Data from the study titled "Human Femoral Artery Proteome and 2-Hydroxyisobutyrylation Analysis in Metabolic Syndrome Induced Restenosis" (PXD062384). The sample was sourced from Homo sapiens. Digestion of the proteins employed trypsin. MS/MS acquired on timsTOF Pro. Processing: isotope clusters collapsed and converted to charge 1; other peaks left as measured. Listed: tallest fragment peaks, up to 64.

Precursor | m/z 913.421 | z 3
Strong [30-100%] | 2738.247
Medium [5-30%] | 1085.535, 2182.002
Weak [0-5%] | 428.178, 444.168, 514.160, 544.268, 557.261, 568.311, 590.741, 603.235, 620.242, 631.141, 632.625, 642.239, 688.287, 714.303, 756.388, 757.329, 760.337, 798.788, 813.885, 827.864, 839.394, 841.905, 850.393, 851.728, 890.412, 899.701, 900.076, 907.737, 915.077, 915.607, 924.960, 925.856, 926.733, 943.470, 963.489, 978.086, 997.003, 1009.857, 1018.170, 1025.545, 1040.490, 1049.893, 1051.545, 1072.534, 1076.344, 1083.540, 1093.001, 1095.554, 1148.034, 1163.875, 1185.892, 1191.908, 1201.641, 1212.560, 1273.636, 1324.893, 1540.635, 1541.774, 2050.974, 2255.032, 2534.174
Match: ADQELMTYSHDNIIC(cam)GITSVSFSK + a sodium ion in place of a proton (+21.982 Da) (site open)
Confidence: 0.40
Close rivals: none close
Precursor neutral mass: 2737.241 Da
Interpreted peaks:
1085.535: y10
850.393: y15^2
2050.974: y18
2182.002: y19
1148.034: y20^2
1212.560: y21^2
444.168: b4
557.261: b5
688.287: b6
1540.635: b13
841.905: y15-17^2
2534.174: y22-18
907.737: precursor-17^3
2738.247: precursor